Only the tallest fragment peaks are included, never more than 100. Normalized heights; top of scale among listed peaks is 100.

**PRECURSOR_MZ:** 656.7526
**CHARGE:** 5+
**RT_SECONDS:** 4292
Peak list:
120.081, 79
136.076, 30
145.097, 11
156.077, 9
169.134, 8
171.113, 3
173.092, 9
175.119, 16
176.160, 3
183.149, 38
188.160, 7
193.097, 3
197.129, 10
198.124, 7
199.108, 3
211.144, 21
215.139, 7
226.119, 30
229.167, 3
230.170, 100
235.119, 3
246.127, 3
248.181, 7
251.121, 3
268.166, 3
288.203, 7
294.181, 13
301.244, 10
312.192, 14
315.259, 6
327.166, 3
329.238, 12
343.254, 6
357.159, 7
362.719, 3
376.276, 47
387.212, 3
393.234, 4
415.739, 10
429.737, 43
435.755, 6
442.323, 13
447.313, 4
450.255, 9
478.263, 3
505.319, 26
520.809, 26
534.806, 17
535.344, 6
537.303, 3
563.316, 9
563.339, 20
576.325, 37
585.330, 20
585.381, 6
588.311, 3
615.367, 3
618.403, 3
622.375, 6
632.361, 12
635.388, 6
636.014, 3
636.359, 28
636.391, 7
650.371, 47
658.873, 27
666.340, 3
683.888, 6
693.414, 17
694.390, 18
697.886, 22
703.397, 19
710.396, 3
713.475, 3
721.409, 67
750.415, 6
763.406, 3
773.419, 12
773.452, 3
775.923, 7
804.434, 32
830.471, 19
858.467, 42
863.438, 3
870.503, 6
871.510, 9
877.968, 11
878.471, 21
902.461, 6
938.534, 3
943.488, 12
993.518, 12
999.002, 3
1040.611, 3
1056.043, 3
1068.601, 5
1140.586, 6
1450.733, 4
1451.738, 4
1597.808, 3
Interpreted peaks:
376.276: y1
505.319: y2
636.359: y3
773.419: y4
387.212: y4(2+)
902.461: y5
658.873: y7(2+)
694.390: y8(2+)
775.923: y9(2+)
804.434: y10(2+)
877.968: y11(2+)
943.488: y12(2+)
1056.043: y14(2+)
393.234: b1
450.255: b2
563.339: b3
650.371: b4
721.409: b5
858.467: b6
429.737: b6(2+)
478.263: b7(2+)
1068.601: b8
534.806: b8(2+)
585.330: b9(2+)
697.886: b11(2+)
763.406: b12(2+)
999.002: y13-17(2+)
632.361: b4-18
703.397: b5-18
576.325: b9-18(2+)
535.344: a3
622.375: a4
693.414: a5
830.471: a6
1040.611: a8
171.113: internal GL
183.149: internal PI-28
197.129: internal IT-18
198.124: internal PQ-28
199.108: internal TP
211.144: internal PI
215.139: internal IT
226.119: internal PQ
235.119: internal HP
294.181: internal PIT-18
312.192: internal PIT
327.166: internal TPQ
357.159: internal PQM
537.303: internal PITPQ
615.367: internal AGK[+229.1629]E
120.081: imm. F
136.076: imm. Y
230.170: tag ion
878.471: y11(2+) 13C
Peptide call: [+229.1629]-YGLSAHPITPQMFGYAGK[+229.1629]EHMEK[+229.1629]
Estimated confidence: firm
PTMs: a TMT 6/10/11-plex tag on the N-terminus, a TMT 6/10/11-plex tag on K18 and a TMT 6/10/11-plex tag on K23
Elemental formula: C141[13C]12H234N33[15N]3O39S2
Calculated mass: 3278.7189 Da
Mass error: +2.4 ppm
Backbone bonds with an ion: 20 of 22
Protein match: Sterol carrier protein 2 (Scp2, P32020)
Precursor neutral mass: 3278.727 Da

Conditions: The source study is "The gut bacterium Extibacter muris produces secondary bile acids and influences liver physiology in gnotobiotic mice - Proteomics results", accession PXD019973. Sampled organism(s): Mus musculus. Liver lysed in urea/CHAPS buffer, desalted, TMT-10-plex labelled; nano-UPLC (C18, 150 min gradient) on Q Exactive HF; search against mouse UniProt in ProteomeDiscoverer 2.2. Recorded for this sample: material: liver. Digest: trypsin. Run on Q Exactive HF.